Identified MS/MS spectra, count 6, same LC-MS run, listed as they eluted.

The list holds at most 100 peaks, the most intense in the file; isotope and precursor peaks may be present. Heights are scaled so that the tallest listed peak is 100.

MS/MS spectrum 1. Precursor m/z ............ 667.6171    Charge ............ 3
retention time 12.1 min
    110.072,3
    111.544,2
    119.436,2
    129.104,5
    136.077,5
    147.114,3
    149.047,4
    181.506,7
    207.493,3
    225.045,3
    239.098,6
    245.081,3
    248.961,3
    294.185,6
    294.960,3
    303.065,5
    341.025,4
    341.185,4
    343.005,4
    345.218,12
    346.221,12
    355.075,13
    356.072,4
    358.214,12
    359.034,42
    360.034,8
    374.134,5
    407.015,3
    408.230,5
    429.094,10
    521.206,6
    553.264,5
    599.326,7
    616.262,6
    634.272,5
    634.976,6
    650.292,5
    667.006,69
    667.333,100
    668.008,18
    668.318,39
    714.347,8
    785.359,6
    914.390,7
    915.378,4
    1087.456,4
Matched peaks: y1 +K at 147.114; y3 +PN at 358.214; y6 +GPS at 599.326; y7 +D at 714.347; y10 +EDE at 1087.456; b7 at 785.359; b8 +E at 914.390; y1-H2O at 129.104; y3-NH3 at 341.185
Sequence: KPSENNDEEDEDGPSPNK - 90%

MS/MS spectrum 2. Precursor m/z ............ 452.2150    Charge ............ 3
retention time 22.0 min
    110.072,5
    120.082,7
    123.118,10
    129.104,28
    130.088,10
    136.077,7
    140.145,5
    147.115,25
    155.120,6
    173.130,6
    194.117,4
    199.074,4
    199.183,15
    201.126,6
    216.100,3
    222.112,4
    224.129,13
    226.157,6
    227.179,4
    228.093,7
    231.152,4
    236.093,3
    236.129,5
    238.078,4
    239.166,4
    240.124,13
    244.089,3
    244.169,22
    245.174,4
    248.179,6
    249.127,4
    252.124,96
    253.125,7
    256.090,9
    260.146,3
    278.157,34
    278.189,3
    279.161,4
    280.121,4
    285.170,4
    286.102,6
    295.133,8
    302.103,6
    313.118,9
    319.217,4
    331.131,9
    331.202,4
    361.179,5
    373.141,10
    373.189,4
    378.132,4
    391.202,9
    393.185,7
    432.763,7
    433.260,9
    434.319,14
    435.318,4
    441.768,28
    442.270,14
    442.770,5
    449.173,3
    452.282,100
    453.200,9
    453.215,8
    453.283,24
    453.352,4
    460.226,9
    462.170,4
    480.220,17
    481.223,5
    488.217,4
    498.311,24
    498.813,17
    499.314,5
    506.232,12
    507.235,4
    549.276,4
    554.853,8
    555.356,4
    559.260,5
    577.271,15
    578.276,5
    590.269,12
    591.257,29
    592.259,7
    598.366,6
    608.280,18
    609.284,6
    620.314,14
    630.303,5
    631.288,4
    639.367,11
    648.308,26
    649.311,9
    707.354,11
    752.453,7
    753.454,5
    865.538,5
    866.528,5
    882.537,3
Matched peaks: y1 +K at 147.115; y2 +M at 278.157; y3 +D at 393.185; y4 +S at 480.220; y5 +Q at 608.280; y6 +V at 707.354; b3 +KFD at 391.202; b4 +D at 506.232; b5 +A at 577.271; b6 +A at 648.308; y1-H2O at 129.104; y1-NH3 at 130.088; y2-H2O at 260.146; y5-H2O at 590.269; y5-NH3 at 591.257; b3-H2O at 373.189; b4-H2O at 488.217; b5-H2O at 559.260; b6-H2O at 630.303; a2 at 248.179; a5 at 549.276; a6 at 620.314; int(DDA) at 302.103; int(QSD-H2O) at 313.118; int(QSD) at 331.131; int(DDAA) at 373.141; int(FDD) at 378.132; int(FDDA) at 449.173; int(QSDM) at 462.170; immonium F at 120.082; y2 isotope at 279.161; y4 isotope at 481.223; b4 isotope at 507.235; b5 isotope at 578.276; y5-NH3 isotope at 592.259; y5 isotope at 609.284; b6 isotope at 649.311
Sequence: KFDDAAVQSDMK - 99%

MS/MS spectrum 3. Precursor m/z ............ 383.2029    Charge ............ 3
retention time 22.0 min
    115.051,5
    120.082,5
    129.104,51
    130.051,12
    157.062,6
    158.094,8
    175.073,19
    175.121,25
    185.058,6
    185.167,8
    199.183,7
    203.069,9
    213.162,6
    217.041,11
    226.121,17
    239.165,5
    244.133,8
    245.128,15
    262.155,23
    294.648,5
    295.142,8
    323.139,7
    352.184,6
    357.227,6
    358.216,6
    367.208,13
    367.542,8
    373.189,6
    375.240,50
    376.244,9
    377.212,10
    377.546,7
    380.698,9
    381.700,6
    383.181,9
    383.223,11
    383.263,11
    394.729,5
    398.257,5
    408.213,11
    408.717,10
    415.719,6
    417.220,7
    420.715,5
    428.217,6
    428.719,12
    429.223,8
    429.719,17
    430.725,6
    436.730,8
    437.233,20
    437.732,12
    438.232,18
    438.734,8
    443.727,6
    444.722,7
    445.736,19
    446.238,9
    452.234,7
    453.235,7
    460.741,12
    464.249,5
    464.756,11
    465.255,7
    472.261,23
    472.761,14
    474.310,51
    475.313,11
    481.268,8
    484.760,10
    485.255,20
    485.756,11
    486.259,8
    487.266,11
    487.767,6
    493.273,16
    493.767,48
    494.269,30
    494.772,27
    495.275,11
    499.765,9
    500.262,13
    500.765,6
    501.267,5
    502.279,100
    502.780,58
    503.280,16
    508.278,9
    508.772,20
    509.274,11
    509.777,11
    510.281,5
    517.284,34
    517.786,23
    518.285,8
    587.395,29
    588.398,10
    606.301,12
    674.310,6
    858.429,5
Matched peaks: y1 +R at 175.121; y2 +S at 262.155; y3 +L at 375.240; y4 +V at 474.310; y5 +I at 587.395; b2 +DS at 203.069; b6 at 674.310; y1-NH3 at 158.094; y2-NH3 at 245.128; y3-H2O at 357.227; y3-NH3 at 358.216; y9-NH3++ at 508.278; b2-H2O at 185.058; a2 at 175.073; y3 isotope at 376.244; y4 isotope at 475.313; y5 isotope at 588.398
Sequence: DSDDKIVLSR - 99%

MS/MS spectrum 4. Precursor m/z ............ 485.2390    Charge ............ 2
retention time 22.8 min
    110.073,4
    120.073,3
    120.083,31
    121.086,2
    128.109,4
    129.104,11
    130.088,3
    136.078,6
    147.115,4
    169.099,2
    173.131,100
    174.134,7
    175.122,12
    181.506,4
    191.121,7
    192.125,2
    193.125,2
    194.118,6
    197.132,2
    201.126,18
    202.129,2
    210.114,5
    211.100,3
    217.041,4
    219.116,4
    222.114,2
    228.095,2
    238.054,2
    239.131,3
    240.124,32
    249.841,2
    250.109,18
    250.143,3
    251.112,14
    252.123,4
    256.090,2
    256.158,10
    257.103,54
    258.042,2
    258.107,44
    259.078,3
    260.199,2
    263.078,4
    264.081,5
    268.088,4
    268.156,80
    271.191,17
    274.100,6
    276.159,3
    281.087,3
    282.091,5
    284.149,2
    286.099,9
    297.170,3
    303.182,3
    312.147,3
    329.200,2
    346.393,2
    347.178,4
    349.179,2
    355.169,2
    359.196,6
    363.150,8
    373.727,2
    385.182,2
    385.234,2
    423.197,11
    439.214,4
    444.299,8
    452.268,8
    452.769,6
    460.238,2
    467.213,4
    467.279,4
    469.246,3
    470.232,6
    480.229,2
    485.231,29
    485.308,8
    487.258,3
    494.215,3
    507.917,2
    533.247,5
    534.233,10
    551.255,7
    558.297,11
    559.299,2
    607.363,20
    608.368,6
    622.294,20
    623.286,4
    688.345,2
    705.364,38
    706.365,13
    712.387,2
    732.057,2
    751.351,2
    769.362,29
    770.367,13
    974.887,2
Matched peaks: y1 +K at 147.115; y2 +E at 276.159; y3 +M(ox) at 423.197; y4 +Q at 551.255; y5 +A at 622.294; y6 +F at 769.362; y6++ at 385.182; b2 +SI at 201.126; y1-H2O at 129.104; y1-NH3 at 130.088; y3-CH4SO at 359.196; y4-CH4SO at 487.258; y4-H2O at 533.247; y4-NH3 at 534.233; y5-CH4SO at 558.297; y6-CH4SO at 705.364; y6-H2O at 751.351; a2 at 173.131; int(FAQ) at 347.178; int(FAQM(ox)) at 494.215; immonium F at 120.083; immonium F isotope at 121.086; a2 isotope at 174.134; b2 isotope at 202.129; y5-CH4SO isotope at 559.299; y6-CH4SO isotope at 706.365; y6 isotope at 770.367
Sequence: SIFAQM(ox)EK - 99%

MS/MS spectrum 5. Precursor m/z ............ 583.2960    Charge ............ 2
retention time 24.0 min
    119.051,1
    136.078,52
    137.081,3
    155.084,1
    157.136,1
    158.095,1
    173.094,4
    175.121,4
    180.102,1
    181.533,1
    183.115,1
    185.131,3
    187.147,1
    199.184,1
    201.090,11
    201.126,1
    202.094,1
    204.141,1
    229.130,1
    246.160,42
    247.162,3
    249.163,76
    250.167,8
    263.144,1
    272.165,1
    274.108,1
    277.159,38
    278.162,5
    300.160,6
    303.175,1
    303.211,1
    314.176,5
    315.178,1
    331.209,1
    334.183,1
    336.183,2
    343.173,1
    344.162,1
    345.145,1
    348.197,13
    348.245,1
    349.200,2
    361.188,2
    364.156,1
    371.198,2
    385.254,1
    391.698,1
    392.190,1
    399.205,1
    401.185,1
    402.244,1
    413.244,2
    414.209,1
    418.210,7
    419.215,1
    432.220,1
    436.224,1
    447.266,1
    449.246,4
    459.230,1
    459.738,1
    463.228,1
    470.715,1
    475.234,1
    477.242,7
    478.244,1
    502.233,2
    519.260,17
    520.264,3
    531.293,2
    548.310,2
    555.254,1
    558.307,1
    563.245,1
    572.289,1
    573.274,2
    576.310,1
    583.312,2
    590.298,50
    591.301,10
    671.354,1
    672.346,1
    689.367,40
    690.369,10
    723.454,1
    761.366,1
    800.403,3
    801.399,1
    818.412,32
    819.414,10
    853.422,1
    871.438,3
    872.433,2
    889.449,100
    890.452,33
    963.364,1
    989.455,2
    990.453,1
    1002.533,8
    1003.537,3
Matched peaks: y1 +R at 175.121; y2 +A at 246.160; y3 +D at 361.188; y4 +G at 418.210; y5 +T at 519.260; y6 +A at 590.298; y7 +V at 689.367; y8 +E at 818.412; y9 +A at 889.449; y10 +L at 1002.533; b2 +YL at 277.159; b3 +A at 348.197; b4 +E at 477.242; b5 +V at 576.310; y1-NH3 at 158.095; y2-NH3 at 229.130; y3-H2O at 343.173; y3-NH3 at 344.162; y4-NH3 at 401.185; y5-NH3 at 502.233; y6-H2O at 572.289; y6-NH3 at 573.274; y7-H2O at 671.354; y7-NH3 at 672.346; y7-H2O++ at 336.183; y8-H2O at 800.403; y9-H2O at 871.438; y9-H2O++ at 436.224; b4-H2O at 459.230; a2 at 249.163; a4 at 449.246; int(AT-H2O) at 155.084; int(LA-CO) at 157.136; int(AT) at 173.094; int(LA) at 185.131; int(AE) at 201.090; int(VAT) at 272.165; int(TGD) at 274.108; int(AEV) at 300.160; int(LAE) at 314.176; int(ATGD) at 345.145; int(AEVA) at 371.198; int(LAEV) at 413.244; immonium Y at 136.078; immonium Y isotope at 137.081; int(AE) isotope at 202.094; y2 isotope at 247.162; a2 isotope at 250.167; b2 isotope at 278.162; int(LAE) isotope at 315.178; b3 isotope at 349.200; y4 isotope at 419.215; b4 isotope at 478.244; y5 isotope at 520.264; y6 isotope at 591.301; y7 isotope at 690.369; y8 isotope at 819.414; y9-H2O isotope at 872.433; y9 isotope at 890.452; y10 isotope at 1003.537
Sequence: YLAEVATGDAR - 99%

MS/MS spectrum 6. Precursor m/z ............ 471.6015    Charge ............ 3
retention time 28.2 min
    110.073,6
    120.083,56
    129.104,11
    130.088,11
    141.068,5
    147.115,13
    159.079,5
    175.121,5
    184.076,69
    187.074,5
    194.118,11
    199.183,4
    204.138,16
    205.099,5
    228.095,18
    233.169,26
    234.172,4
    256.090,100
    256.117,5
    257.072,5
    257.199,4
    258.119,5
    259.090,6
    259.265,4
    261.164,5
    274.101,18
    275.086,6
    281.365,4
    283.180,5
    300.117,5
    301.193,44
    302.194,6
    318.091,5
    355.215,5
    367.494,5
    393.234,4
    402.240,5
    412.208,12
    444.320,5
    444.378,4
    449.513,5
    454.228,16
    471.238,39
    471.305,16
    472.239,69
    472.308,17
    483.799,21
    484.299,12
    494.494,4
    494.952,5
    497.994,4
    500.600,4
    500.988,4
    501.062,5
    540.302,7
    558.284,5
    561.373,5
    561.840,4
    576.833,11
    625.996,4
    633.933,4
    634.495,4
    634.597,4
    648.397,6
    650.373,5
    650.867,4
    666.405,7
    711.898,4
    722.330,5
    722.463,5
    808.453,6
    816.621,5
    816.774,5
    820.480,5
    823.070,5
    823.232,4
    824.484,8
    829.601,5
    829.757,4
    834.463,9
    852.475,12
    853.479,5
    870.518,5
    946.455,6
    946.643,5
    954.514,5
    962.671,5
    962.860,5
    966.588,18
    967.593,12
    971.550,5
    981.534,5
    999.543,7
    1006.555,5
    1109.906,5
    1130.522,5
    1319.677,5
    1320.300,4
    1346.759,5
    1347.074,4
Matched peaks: y1 +K at 147.115; y2 +G at 204.138; y3 +P at 301.193; y4 +T at 402.240; y9 at 966.588; y9++ at 483.799; y11++ +GE at 576.833; y12++ +F at 650.373; b2 +LF at 261.164; y1-H2O at 129.104; y1-NH3 at 130.088; y3-H2O at 283.180; a2 at 233.169; int(PTR) at 355.215; int(PTRPIT) at 666.405; immonium F at 120.083; a2 isotope at 234.172; y3 isotope at 302.194; y9++ isotope at 484.299; y9 isotope at 967.593
Sequence: LFGEPTRPITPGK - 99%

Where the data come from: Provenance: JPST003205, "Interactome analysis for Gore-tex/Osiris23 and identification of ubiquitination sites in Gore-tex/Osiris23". Organism: Drosophila melanogaster. The study asks how the ER protein Gore-tex/Osiris23 (Gox) drives nanopore formation in Drosophila olfactory hair cuticle through ER-phagy and endocytosis. Affinity purification mass spectrometry of tagged Gox expressed in S2 cells was used to find interacting proteins, and a PTM analysis mapped Gox ubiquitination sites. S2 cells transfected with HA- or Flag-tagged Gox; RIPA lysis; immunoprecipitation with antibody magnetic beads; digestion; nanoLC C18 with LTQ-Orbitrap Velos Pro (CID, experiment 1) or Orbitrap Eclipse with Aurora column (HCD, experiments 2-3), data-dependent. Sample conditions: strain: Schneider 2 (S2) cells; material: cultured cells; medium: Sf-900II serum-free medium. Proteins were digested with trypsin.